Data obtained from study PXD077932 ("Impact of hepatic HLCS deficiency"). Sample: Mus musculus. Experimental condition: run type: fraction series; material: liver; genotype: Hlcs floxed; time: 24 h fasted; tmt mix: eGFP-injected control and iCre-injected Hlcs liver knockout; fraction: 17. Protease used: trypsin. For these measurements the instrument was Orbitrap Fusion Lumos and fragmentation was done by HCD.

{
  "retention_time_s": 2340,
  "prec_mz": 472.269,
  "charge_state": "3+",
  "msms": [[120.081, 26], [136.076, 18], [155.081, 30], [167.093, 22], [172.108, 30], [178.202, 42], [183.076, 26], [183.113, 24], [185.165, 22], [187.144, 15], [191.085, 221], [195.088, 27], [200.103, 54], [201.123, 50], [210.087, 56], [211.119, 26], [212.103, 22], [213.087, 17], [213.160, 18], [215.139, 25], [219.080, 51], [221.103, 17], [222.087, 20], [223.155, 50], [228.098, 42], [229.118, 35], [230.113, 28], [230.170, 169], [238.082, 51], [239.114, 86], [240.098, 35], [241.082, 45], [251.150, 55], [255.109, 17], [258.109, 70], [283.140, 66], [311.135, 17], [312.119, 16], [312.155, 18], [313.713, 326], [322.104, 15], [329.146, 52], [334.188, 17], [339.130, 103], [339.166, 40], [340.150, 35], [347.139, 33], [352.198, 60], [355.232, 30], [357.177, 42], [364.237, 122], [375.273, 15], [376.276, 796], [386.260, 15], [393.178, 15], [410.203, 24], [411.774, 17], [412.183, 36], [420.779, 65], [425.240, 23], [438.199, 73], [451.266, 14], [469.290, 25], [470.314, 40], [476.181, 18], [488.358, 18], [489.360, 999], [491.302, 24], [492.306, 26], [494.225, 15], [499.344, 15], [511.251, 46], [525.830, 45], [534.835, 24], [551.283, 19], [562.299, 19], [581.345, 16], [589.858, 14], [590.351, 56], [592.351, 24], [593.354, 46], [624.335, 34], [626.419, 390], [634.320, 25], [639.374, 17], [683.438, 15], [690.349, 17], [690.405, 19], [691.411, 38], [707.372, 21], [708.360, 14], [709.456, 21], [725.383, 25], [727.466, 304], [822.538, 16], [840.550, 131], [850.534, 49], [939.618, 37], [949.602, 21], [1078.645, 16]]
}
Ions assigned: 155.081 b2-CH4SO, 172.108 internal AQ-CO, 185.165 internal VL-CO, 187.144 internal LT-CO, 191.085 a2, 200.103 internal AQ, 201.123 internal EV-CO, 211.119 internal TH-CO, 213.160 internal VL, 215.139 internal LT, 219.080 b2, 221.103 internal TH-H2O, 223.155 internal HL-CO, 229.118 internal EV, 230.113 internal QE-CO, 230.170 tag ion, 239.114 internal TH, 240.098 internal QE-H2O, 251.150 internal HL, 258.109 internal QE, 283.140 b3-CH4SO, 311.135 internal AQE-H2O, 313.713 y3 2+, 329.146 internal AQE, 334.188 internal LTH-H2O, 339.166 internal QEV-H2O, 347.139 b3, 352.198 internal LTH, 355.232 y4-H2O 2+, 357.177 internal QEV, 364.237 y4 2+, 376.276 y1, 411.774 y5-H2O 2+, 412.183 b4-CH4SO, 420.779 y5 2+, 451.266 internal VLTH, 470.314 y6 2+, 476.181 b4, 489.360 y2, 511.251 b5-CH4SO, 525.830 y7-H2O 2+, 534.835 y7 2+, 589.858 y8-H2O 2+, 590.351 y8-NH3 2+, 624.335 b6-CH4SO, 626.419 y3, 709.456 y4-H2O, 725.383 b7-CH4SO, 727.466 y4, 822.538 y5-H2O, 840.550 y5, 939.618 y6
Rank 1: M[Oxidation]AQEVLTHLK[TMT6plex]
Reliability: 99%
PTMs: oxidation on M1 and a TMT 6/10/11-plex tag on K10
Calculated mass: 1413.7853 Da
Share of listed intensity explained: 79%
Bonds covered: 8 of 9
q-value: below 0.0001
Taxon: Mus musculus
Measured neutral mass: 1413.785 Da